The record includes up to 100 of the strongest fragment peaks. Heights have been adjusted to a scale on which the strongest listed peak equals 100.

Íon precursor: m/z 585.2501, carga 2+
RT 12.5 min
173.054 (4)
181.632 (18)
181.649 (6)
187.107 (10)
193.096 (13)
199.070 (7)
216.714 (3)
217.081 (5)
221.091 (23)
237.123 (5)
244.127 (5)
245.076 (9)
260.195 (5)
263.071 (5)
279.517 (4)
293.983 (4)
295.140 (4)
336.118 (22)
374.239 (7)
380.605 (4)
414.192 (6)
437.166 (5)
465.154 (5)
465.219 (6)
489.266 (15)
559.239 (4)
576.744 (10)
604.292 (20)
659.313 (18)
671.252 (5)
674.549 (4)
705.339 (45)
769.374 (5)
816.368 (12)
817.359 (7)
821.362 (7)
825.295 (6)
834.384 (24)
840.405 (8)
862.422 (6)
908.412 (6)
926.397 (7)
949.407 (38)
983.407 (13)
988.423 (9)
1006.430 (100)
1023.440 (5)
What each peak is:
ion	m/z
int(GD)	173.05
a2	193.10
int(TD-H2O)	199.07
int(TD)	217.08
b2	221.09
int(DE)	245.08
y2	260.20
b3	336.12
y3	374.24
y4	489.27
y5	604.29
y6	705.34
y7-H2O	816.37
y7-NH3	817.36
y7	834.38
y8	949.41
y9-H2O	988.42
y9	1006.43
Candidate peptides: {"YGDETDDNIK": "99%"}
PTMs: none | Formula: C48H72N12O22 | Monoisotopic mass: 1168.4884 Da | Explained intensity: 65% | Backbone bonds with an ion: 8 of 9 | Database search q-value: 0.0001 | Protein match: Adenylate cyclase (CYR1, P08678) | Species: Saccharomyces cerevisiae | Order not fixed by the main ion series: I9-K10

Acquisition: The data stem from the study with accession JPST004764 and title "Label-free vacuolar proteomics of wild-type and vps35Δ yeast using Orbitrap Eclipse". This sample is of Saccharomyces cerevisiae origin. Sample details: strain: BY4741; material: isolated vacuoles; genotype: vps35 deletion; time: stationary phase. For digestion, trypsin was used. These are HCD spectra acquired on Orbitrap Eclipse.